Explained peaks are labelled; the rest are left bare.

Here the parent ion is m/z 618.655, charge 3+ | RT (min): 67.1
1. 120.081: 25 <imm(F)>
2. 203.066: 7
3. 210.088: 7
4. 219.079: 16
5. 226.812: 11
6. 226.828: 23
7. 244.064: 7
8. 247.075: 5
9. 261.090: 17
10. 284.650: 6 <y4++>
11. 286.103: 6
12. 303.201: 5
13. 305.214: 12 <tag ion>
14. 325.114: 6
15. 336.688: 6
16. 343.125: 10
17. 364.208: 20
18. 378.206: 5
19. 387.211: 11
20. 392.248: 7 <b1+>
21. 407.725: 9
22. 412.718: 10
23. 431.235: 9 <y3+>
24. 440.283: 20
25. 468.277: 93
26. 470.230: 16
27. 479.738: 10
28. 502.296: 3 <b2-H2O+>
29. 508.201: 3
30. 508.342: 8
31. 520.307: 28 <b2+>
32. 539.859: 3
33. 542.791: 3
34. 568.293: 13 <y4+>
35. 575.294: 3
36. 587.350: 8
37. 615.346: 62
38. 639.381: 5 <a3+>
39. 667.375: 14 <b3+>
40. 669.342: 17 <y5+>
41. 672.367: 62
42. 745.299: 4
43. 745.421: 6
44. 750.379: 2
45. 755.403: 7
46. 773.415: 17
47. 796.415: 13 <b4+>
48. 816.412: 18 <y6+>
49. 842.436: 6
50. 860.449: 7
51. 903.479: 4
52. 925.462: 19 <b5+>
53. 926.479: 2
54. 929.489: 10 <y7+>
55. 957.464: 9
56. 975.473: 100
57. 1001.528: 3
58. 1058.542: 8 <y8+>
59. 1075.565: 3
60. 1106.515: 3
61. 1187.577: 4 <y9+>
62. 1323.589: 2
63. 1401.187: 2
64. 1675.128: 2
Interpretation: [TMTpro]-SQFEELFTHQQR
ID confidence: confident
Competing matches: none close
Mods: a TMTpro tag on the N-terminus
Matched intensity: 24%
Cleavages seen: 9 of 11
Protein: Phosphoribosylformylglycinamidine synthase subunit PurL (purL, Q6MIZ0)
Species: Bdellovibrio bacteriovorus
Measured neutral mass: 1852.943 Da
Stretches of unproven order: Q10-R12

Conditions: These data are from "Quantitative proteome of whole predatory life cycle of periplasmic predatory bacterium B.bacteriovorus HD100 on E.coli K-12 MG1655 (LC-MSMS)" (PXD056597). The sample comes from Bdellovibrio bacteriovorus HD100. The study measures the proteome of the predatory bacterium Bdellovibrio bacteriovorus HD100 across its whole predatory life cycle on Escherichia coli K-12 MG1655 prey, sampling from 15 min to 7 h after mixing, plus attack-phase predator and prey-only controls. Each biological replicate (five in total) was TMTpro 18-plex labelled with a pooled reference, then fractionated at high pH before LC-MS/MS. Recorded for this sample: strain: HD100 and K-12 MG1655; material: cell pellet; genotype: wild type; medium: Ca/HEPES buffer. Digestion protease: trypsin. Acquired on Orbitrap Fusion Lumos.